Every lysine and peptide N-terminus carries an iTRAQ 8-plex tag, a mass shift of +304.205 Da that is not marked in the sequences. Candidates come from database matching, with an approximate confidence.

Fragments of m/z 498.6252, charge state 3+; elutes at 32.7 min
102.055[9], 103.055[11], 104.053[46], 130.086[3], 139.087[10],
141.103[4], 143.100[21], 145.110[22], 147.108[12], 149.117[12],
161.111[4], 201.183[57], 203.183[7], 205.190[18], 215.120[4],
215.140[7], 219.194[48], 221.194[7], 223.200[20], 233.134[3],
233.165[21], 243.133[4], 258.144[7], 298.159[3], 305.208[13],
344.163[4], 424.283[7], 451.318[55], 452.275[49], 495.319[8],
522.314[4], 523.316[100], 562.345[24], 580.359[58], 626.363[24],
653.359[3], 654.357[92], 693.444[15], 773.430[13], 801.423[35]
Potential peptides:
  FAMFIEK 99%
Modifications: only the fixed ones | Matched intensity: 63% | Protein match: Internexin neuronal intermediate filament protein, alpha b (A0A3Q1F529) | Taxon: Acanthochromis polyacanthus | Measured neutral mass: 1492.854 Da | Residues whose order the peaks leave open: none
Annotation: Imm-E at 102.055; Imm-M at 104.053; internal-IE-CO at 215.140; internal-IE at 243.133; a1 at 424.283; y1 at 451.318; b1 at 452.275; a2 at 495.319; b2 at 523.316; y2-H2O at 562.345; y2 at 580.359; a3 at 626.363; b3 at 654.357; y3 at 693.444; a4 at 773.430; b4 at 801.423

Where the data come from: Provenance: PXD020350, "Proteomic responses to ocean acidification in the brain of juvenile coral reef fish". Biological source: Acanthochromis polyacanthus. Sample details: material: whole brain; time: juvenile, 5 weeks old; extract: protein, tryptic peptides, SCX fractionated; mixed channels: control and elevated CO2 (short-term, long-term, inter-generational) for sensitive and tolerant parental phenotypes. The protease used was trypsin. The data come from Q Exactive HF.